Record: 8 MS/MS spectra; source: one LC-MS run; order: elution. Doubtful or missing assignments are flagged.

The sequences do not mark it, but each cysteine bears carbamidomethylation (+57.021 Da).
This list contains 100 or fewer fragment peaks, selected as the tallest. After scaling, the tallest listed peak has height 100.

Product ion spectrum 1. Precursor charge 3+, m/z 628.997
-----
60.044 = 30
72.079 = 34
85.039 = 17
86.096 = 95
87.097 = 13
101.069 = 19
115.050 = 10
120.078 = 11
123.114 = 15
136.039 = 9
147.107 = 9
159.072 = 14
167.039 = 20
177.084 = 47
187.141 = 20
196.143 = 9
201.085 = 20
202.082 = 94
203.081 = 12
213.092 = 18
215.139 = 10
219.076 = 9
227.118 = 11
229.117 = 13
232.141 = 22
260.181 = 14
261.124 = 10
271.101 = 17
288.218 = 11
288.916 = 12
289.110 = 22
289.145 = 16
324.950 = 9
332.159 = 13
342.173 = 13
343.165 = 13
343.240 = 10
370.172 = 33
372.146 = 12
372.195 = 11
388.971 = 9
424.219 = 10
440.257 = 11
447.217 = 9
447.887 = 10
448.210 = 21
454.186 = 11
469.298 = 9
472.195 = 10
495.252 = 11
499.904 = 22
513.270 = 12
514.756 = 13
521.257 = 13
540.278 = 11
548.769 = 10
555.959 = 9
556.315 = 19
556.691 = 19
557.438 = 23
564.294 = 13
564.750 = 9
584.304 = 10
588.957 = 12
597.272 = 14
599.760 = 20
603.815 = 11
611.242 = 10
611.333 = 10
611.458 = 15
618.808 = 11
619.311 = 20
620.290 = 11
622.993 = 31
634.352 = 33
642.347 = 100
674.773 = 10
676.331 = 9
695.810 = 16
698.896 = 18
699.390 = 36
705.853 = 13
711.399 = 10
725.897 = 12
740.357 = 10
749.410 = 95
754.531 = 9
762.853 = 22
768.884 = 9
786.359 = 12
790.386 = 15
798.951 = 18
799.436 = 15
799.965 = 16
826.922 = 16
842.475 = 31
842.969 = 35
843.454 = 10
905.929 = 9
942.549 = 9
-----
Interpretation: SNSVTIGVADGHIGFVVGR 90%
Marked peaks:
60.044 → a1
72.079 → V immonium
86.096 → L/I immonium
120.078 → F immonium
202.082 → b2
232.141 → y2
261.124 → a3
271.101 → b3-H2O
289.110 → b3
370.172 → b4-H2O
472.195 → b5-NH3
564.294 → y11++
584.304 → b6-H2O
622.993 → p-H2O+++
642.347 → y13++
698.896 → y14++
749.410 → y15++
768.884 → b16-H2O++
798.951 → y16++
842.475 → y17++

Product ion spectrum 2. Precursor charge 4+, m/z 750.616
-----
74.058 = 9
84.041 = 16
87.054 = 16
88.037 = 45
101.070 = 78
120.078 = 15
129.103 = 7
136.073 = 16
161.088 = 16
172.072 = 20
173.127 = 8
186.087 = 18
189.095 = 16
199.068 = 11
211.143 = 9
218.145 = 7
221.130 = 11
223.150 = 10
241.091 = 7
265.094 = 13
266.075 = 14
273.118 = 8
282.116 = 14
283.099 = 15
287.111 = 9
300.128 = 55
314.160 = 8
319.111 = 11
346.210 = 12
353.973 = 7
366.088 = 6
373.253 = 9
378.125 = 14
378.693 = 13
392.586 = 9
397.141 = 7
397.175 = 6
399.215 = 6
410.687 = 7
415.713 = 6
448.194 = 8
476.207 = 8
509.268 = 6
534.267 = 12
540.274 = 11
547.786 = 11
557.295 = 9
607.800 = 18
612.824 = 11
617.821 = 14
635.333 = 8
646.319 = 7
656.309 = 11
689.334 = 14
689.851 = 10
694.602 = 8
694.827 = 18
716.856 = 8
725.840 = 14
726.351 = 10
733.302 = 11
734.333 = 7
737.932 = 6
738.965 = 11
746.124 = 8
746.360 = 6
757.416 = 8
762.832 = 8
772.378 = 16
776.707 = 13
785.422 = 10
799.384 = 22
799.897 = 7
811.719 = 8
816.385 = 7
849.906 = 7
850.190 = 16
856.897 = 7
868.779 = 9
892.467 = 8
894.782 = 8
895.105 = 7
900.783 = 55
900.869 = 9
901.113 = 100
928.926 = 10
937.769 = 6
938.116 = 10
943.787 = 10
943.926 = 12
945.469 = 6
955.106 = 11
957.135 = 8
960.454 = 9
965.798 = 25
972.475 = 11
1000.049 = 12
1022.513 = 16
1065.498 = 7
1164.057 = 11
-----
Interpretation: NGQPIYHFVGTSTFSEYTVVHTGCVAK 90%
Marked peaks:
87.054 → a1
101.070 → Q immonium
120.078 → F immonium
129.103 → y1-H2O
136.073 → Y immonium
172.072 → b2
282.116 → b3-H2O
283.099 → b3-NH3
300.128 → b3
397.175 → b4
448.194 → internal YHF
534.267 → y5
607.800 → b11++
617.821 → y11++
656.309 → b6-NH3
716.856 → y13-H2O++
725.840 → y13++
746.124 → p-H2O++++
746.360 → p-NH3++++
772.378 → y7
799.384 → y14++
849.906 → y15++
900.783 → y24+++
901.113 → y24+++ isotope
972.475 → y18++
1164.057 → y21++

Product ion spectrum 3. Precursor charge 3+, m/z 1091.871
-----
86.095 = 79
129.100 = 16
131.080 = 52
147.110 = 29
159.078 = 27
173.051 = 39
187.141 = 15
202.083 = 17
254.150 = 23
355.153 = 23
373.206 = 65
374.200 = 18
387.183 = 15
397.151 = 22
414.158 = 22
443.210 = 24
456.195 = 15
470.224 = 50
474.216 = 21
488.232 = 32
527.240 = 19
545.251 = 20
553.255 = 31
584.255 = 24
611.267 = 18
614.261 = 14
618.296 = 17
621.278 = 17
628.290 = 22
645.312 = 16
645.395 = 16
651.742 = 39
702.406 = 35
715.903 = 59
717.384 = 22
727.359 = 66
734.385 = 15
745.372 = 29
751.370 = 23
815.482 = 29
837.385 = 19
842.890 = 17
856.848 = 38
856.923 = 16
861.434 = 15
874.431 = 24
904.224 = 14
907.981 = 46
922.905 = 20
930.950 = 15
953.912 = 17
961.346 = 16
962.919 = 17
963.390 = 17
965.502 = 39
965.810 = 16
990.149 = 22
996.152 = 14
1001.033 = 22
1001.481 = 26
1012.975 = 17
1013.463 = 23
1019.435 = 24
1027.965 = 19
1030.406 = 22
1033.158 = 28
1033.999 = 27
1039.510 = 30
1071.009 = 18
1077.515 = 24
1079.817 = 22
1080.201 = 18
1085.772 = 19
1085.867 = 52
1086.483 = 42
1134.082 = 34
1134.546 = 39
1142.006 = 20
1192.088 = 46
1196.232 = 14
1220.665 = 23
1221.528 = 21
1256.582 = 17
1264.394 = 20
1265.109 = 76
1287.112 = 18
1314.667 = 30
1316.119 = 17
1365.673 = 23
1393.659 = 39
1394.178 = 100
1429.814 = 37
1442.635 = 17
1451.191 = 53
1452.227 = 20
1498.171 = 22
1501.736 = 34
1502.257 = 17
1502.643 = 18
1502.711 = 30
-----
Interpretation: GTLTDGTVFDSSYDRNDPIQFELGTGQVIK 99%
Marked peaks:
86.095 → L/I immonium
129.100 → y1-H2O
131.080 → a2
147.110 → y1
159.078 → b2
254.150 → b3-H2O
373.206 → b4
470.224 → b5-H2O
488.232 → b5
527.240 → b6-H2O
545.251 → b6
628.290 → b7-H2O
645.395 → y6
702.406 → y7
727.359 → b8-H2O
745.372 → b8
874.431 → b9-H2O
907.981 → y16++
922.905 → b17++
962.919 → b18-NH3++
965.502 → y17++
1001.481 → y27+++
1027.965 → b19++
1085.867 → p-H2O+++
1134.082 → y20++
1221.528 → b22-NH3++
1256.582 → y22-NH3++
1265.109 → y22++
1314.667 → y23++
1393.659 → y25++
1429.814 → y13
1451.191 → y26++
1501.736 → y27++

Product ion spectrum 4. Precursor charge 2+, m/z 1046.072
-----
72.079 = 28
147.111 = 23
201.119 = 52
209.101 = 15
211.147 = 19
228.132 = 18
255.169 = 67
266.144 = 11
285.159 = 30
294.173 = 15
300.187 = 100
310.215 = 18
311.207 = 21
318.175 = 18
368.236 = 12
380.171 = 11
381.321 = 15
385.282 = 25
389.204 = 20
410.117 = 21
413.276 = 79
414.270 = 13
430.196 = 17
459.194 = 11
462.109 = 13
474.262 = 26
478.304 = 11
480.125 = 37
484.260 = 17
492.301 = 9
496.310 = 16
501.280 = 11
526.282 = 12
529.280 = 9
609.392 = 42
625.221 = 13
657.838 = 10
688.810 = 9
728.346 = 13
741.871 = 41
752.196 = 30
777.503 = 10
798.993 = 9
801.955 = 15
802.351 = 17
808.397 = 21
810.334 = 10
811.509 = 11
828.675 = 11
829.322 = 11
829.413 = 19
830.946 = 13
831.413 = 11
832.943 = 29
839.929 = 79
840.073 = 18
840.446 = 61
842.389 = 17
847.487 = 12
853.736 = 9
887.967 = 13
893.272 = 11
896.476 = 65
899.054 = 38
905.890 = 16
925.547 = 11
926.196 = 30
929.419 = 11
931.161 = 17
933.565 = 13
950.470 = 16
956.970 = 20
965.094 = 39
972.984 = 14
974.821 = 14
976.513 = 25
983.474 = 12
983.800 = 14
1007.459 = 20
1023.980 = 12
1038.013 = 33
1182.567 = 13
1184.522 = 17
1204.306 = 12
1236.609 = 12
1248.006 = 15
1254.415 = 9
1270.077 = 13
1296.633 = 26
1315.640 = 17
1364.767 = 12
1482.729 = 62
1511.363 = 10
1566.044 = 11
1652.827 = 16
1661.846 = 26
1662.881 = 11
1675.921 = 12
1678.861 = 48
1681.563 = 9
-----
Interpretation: SLVLPVPAFNVINGGSHAGNK 90%
Marked peaks:
72.079 → V immonium
147.111 → y1
201.119 → b2
300.187 → b3
318.175 → y3
389.204 → y4
413.276 → b4
526.282 → y5
609.392 → b6
657.838 → y13++
741.871 → y15++
830.946 → y17-H2O++
831.413 → y17-NH3++
839.929 → y17++
887.967 → y18-NH3++
896.476 → y18++
1296.633 → y13-H2O
1364.767 → b13
1482.729 → y15
1661.846 → y17-NH3
1678.861 → y17

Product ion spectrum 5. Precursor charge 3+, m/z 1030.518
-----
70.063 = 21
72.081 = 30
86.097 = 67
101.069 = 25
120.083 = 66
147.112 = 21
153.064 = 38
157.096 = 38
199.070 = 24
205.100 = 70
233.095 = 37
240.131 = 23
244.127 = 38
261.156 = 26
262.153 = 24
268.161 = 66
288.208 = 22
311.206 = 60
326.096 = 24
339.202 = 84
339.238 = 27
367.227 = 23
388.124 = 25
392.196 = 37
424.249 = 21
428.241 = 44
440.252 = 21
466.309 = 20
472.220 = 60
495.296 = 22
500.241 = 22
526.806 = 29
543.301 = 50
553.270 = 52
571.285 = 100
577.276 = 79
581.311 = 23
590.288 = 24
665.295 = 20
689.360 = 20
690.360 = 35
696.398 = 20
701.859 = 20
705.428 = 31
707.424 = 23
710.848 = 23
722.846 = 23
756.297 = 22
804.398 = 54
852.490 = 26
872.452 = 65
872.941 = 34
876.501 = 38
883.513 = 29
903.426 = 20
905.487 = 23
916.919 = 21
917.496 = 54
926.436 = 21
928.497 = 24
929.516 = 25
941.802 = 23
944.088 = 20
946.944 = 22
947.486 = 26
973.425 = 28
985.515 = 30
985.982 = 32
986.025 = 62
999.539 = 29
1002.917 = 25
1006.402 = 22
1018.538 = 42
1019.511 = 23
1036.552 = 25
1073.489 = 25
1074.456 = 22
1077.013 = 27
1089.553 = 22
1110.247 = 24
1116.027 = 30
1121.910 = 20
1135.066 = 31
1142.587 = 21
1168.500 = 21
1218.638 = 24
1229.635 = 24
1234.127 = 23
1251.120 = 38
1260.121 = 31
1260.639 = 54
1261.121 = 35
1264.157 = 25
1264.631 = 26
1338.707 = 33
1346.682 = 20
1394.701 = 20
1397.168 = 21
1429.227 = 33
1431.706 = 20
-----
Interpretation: TMPAAVPAVVFLSGGQSEEEATLNLNAMNK 99%
Marked peaks:
70.063 → P immonium
72.081 → V immonium
86.097 → L/I immonium
101.069 → Q immonium
120.083 → F immonium
147.112 → y1
205.100 → a2
233.095 → b2
244.127 → y2-NH3
261.156 → y2
339.202 → internal PAAV
392.196 → y3
472.220 → b5
553.270 → b6-H2O
571.285 → b6
577.276 → y5
690.360 → y6
804.398 → y7
903.426 → y17++
917.496 → y8
946.944 → y18++
1018.538 → y9
1077.013 → y20++
1089.553 → y10
1218.638 → y11
1251.120 → y24-H2O++
1260.121 → y24++
1429.227 → y28++

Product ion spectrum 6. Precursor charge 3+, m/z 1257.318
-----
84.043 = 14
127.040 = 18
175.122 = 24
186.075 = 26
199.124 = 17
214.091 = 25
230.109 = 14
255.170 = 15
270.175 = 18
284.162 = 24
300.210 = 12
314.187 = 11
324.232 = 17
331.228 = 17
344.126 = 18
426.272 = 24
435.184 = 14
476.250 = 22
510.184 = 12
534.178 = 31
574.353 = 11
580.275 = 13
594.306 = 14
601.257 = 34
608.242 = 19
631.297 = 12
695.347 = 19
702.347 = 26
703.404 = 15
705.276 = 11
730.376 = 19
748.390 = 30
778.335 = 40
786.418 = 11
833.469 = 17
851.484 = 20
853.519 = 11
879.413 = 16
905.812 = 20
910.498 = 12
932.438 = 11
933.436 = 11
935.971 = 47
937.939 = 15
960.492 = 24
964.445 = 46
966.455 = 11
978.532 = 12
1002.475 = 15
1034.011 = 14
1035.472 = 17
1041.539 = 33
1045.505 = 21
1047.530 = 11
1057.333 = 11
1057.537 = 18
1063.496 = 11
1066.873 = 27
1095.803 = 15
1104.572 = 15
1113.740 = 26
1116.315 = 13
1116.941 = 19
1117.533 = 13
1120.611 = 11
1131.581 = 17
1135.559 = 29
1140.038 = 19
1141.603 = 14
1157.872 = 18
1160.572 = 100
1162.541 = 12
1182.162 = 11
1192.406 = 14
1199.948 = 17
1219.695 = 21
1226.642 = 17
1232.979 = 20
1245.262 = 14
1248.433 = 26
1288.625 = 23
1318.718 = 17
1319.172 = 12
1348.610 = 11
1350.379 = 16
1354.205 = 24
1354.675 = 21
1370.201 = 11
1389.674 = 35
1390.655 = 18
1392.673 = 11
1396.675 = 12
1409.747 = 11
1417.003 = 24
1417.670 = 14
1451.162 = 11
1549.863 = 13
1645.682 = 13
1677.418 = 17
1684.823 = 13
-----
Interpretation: VVTIDGYTDVAPNNGLQLLQAVVTQPVSVGICGSER 90%
Marked peaks:
84.043 → E-H2O immonium
175.122 → y1
608.242 → y5
695.347 → y13++
730.376 → b7-H2O
748.390 → b7
964.445 → b9
1045.505 → b10-H2O
1160.572 → y11
1288.625 → y12
1318.718 → y25++
1354.205 → y26++
1389.674 → y13

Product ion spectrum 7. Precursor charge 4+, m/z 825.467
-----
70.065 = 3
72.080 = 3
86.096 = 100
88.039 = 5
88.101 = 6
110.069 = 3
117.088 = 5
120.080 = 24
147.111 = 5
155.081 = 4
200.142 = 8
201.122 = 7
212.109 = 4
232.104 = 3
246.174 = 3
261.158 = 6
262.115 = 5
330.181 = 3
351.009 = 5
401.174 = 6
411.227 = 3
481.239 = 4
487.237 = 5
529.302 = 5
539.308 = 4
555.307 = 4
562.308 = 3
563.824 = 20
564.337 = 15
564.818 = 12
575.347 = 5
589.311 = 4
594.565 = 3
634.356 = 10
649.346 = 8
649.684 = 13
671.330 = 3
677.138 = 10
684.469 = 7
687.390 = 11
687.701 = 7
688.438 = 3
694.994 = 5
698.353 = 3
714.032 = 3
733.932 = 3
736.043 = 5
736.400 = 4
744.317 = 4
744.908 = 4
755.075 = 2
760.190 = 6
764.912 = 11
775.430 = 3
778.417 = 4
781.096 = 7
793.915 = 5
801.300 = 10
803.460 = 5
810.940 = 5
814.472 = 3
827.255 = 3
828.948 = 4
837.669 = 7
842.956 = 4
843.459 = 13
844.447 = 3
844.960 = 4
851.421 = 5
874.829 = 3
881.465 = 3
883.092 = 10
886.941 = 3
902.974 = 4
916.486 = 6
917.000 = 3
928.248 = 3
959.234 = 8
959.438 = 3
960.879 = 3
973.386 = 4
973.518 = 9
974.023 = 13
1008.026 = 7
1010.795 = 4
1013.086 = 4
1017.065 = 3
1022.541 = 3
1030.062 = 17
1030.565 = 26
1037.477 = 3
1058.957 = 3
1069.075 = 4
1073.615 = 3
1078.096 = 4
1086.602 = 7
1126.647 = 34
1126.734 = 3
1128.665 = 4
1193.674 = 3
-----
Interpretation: LPLNHEILYHLQNVFNLLPNLNISELVK picked at isotope +1 75%
Marked peaks:
70.065 → P immonium
72.080 → V immonium
86.096 → L/I immonium
110.069 → H immonium
120.080 → F immonium
147.111 → y1
555.307 → y10-NH3++
562.308 → b14+++
563.824 → y10++
575.347 → y5
649.346 → b16+++
649.684 → b16+++ isotope
688.438 → y6
733.932 → y13++
736.400 → b12++
842.956 → b14++
843.459 → b14++ isotope
916.486 → b15++
973.518 → b16++
974.023 → b16++ isotope
1030.062 → b17++
1030.565 → b17++ isotope
1078.096 → b18-NH3++
1086.602 → b18++
1126.647 → y10

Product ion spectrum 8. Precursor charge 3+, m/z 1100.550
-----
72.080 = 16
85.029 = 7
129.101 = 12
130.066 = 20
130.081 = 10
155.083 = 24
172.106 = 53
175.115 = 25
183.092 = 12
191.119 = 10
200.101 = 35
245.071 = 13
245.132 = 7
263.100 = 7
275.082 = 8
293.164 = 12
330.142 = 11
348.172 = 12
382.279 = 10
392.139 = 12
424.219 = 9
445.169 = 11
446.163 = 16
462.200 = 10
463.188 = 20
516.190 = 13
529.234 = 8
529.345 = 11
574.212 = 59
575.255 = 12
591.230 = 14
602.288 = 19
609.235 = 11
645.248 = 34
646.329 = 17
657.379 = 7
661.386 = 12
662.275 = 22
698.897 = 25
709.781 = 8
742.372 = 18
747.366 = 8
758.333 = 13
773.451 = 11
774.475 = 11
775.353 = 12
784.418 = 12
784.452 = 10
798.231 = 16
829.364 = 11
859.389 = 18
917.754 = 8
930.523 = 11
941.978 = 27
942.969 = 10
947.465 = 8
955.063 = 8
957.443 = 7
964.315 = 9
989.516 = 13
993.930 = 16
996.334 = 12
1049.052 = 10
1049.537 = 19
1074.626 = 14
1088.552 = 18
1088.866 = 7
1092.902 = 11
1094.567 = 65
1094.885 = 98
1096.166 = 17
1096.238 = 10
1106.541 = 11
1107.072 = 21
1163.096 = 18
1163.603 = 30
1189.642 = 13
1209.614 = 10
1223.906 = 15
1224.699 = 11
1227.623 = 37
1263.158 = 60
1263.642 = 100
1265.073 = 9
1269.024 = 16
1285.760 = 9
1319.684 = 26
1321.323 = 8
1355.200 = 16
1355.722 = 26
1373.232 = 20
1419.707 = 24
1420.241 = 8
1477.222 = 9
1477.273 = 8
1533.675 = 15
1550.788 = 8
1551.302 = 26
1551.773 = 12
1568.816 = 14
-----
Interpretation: QAFDEAIAELDTLGEESYKDSTLIMQLLR 99%
Marked peaks:
172.106 → a2
175.115 → y1
200.101 → b2
245.132 → internal IM
263.100 → internal FD
330.142 → b3-NH3
445.169 → b4-NH3
462.200 → b4
529.345 → y4
574.212 → b5-NH3
591.230 → b5
645.248 → b6-NH3
662.275 → b6
747.366 → a7
758.333 → b7-NH3
773.451 → y6
775.353 → b7
784.418 → y13++
829.364 → b8-NH3
941.978 → y16++
957.443 → b9-H2O
989.516 → y17-H2O++
1049.052 → y18++
1074.626 → y9
1094.567 → p-H2O+++
1094.885 → p-NH3+++
1106.541 → y19++
1163.096 → y20++
1163.603 → y20++ isotope
1189.642 → y10
1227.623 → y21++
1263.158 → y22++
1319.684 → y23++
1355.200 → y24++
1419.707 → y25++
1477.222 → y26++
1550.788 → y27++
1551.302 → y27++ isotope

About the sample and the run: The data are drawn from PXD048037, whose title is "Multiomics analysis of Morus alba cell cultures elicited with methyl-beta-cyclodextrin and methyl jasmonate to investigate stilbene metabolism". The sample was taken from Morus alba. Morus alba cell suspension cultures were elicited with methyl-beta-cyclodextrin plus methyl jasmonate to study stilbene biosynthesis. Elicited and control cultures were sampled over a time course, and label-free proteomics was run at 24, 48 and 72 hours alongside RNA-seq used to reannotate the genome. Experimental condition: material: suspension culture cells; extract: total protein, phenol extraction, tryptic digest; time: 48 h. Proteolysis: trypsin. Setup: 6550 iFunnel Q-TOF LC/MS, CID.